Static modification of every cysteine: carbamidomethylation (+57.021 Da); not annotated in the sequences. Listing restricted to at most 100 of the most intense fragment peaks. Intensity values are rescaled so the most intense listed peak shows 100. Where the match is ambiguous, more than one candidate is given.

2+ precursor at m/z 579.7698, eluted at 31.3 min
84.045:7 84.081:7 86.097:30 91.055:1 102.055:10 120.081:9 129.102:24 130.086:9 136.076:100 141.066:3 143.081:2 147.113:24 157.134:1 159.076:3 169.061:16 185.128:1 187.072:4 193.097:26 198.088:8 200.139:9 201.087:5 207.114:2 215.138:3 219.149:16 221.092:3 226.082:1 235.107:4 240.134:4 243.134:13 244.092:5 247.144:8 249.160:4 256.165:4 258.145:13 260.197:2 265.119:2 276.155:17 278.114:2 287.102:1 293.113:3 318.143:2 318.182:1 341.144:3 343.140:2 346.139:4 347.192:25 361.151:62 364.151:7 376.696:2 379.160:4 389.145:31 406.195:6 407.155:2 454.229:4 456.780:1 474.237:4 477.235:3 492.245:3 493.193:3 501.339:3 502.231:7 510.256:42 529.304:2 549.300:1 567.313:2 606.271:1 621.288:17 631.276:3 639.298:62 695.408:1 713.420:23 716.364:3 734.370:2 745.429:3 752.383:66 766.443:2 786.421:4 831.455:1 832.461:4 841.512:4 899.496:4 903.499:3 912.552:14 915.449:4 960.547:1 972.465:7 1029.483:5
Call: EGGYLEYAEK 99%
Molecular formula: C52H75N11O19
Precursor mass error: +0.8 ppm
Intensity explained: 73%
Cleavages seen: 9 of 9
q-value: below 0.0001
Source protein: Catalase (SMACR_04557, A0A8S8ZIV8)
Protein positions: 467-476
Organism: Sordaria macrospora
Measured neutral mass: 1157.525 Da
Residues the ladder does not order: none
Assigned peaks:
147.113	y1
276.155	y2
347.192	y3
510.256	y4
639.298	y5
752.383	y6
376.696	y6^2+
915.449	y7
972.465	y8
1029.483	y9
187.072	b2
244.092	b3
407.155	b4
129.102	y1-H2O
130.086	y1-NH3
258.145	y2-H2O
492.245	y4-H2O
621.288	y5-H2O
734.370	y6-H2O
169.061	b2-H2O
226.082	b3-H2O
389.145	b4-H2O
502.231	b5-H2O
631.276	b6-H2O
102.055	a1
159.076	a2
379.160	a4
193.097	internal-GY-CO
201.087	internal-AE
207.114	internal-YA-CO
215.138	internal-LE-CO
221.092	internal-GY
235.107	internal-YA
243.134	internal-LE
265.119	internal-EY-CO
278.114	internal-GGY
293.113	internal-EY
346.139	internal-EYA-H2O
364.151	internal-EYA
406.195	internal-YLE
477.235	internal-LEYA
493.193	internal-EYAE
84.045	E-H2O immonium
84.081	K-NH3 immonium
86.097	L/I immonium
136.076	Y immonium
Probable co-eluting peptide: FVAKPDQLIK [z=2] - b2 247.144, y2 260.197, b3 318.182, y4 501.339, y6 713.420, y7 841.512, b8 899.496, y8 912.552

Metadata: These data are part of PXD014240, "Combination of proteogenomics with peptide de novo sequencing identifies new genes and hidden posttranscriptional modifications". Organism of origin: Sordaria macrospora. Recorded for this sample: strain: R19027 (wild type); genotype: wild type; genome: PRJNA391581; material: mycelium; time: 7 days; medium: BMM liquid medium; method: trypsin digestion, pH 8. Digested with trypsin.